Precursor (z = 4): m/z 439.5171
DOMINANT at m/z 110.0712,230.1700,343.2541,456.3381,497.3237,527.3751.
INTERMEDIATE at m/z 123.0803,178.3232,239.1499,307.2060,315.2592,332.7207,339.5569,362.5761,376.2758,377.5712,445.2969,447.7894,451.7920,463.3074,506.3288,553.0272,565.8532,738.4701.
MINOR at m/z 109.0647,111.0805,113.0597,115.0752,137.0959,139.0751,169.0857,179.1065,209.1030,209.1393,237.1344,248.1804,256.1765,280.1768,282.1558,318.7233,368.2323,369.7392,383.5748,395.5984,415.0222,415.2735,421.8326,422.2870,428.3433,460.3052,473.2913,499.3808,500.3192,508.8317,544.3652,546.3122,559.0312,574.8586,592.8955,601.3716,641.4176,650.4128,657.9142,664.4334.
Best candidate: [TMT6plex]-LLAHVRPPVS[Phospho]K[TMT6plex]
Probability correct: 99%
Modified residues: a TMT 6/10/11-plex tag on the N-terminus, phosphorylation on S10 and a TMT 6/10/11-plex tag on K11
Theoretical neutral mass: 1754.0374 Da
Error: +1.1 ppm
Matched intensity: 73%
Protein match: ATP-dependent 6-phosphofructokinase, muscle type (Pfkm, P47857)
Measured neutral mass: 1754.039 Da
Order taken from the database: V5-R6, P8-S10
Explained peaks: 110.0712 [H immonium]; 209.1030 [int AH]; 209.1393 [int HV-CO]; 230.1700 [cleaved tag]; 237.1344 [int HV]; 256.1765 [int VR]; 307.2060 [b(6)+++]; 315.2592 [a(1)]; 332.7207 [b(4)++]; 339.5569 [b(7)+++]; 343.2541 [b(1)]; 369.7392 [y(5)-H3PO4++]; 376.2758 [y(1)]; 415.0222 [parent-H3PO4++++]; 415.2735 [parent-H3PO4++++ isotope]; 428.3433 [a(2)]; 445.2969 [y(2)-H3PO4]; 447.7894 [y(6)-H3PO4++]; 451.7920 [b(6)-NH3++]; 456.3381 [b(2)]; 460.3052 [b(6)++]; 497.3237 [y(7)-H3PO4++]; 499.3808 [a(3)]; 500.3192 [b(7)-NH3++]; 508.8317 [b(7)++]; 527.3751 [b(3)]; 544.3652 [y(3)-H3PO4]; 546.3122 [y(7)++]; 565.8532 [y(8)-H3PO4++]; 601.3716 [y(9)-H3PO4++]; 641.4176 [y(4)-H3PO4]; 657.9142 [y(10)-H3PO4++]; 664.4334 [b(4)]; 738.4701 [y(5)-H3PO4]

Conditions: Taxonomy: Mus musculus. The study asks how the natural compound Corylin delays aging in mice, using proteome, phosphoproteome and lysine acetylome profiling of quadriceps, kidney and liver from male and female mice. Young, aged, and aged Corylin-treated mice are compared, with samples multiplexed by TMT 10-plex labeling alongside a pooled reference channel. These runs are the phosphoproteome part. Recorded for this sample: strain: C57BL/6J; material: quadriceps muscle; extract: TiO2 phosphopeptide enrichment (acetyl-lysine flow-through); sex: male; mixed groups: young, aged, aged + Corylin, pooled reference. The digestion used trypsin. The instrument was Orbitrap Fusion Lumos.